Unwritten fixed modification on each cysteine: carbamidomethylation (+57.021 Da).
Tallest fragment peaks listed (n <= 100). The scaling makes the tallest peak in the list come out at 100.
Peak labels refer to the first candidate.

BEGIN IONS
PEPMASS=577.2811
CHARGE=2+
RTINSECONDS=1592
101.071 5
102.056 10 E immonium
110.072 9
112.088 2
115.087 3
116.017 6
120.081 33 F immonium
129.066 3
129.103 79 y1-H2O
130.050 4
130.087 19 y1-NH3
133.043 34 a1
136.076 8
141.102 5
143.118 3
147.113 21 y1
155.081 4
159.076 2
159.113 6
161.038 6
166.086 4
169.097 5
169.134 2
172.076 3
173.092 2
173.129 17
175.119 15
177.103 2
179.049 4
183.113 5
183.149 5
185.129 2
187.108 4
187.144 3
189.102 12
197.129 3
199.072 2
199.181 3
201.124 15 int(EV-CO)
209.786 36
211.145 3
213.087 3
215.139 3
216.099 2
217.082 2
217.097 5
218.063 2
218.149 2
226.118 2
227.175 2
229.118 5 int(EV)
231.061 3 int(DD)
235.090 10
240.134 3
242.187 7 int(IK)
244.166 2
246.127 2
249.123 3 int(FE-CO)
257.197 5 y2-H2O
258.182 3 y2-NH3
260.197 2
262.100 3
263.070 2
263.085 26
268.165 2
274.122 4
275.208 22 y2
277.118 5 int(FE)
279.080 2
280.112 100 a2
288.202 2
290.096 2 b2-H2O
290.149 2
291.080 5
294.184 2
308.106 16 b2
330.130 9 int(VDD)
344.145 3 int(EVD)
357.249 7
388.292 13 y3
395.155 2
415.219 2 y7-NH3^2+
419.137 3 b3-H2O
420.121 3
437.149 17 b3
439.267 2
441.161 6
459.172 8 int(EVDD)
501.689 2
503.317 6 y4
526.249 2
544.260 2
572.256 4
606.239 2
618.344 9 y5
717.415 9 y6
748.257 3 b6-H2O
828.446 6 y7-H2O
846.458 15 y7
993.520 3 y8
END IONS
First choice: CFEVDDIKK
P(correct): 0.99
Also possible: none close
Mods: only the fixed ones; Matched intensity: 60%; Backbone bonds with an ion: 8 of 8; Neutral mass: 1152.548 Da

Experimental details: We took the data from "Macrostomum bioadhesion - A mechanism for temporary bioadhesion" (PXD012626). The sample was prepared from Macrostomum lignano. Digest: trypsin. Fragmentation: HCD; instrument: Q Exactive.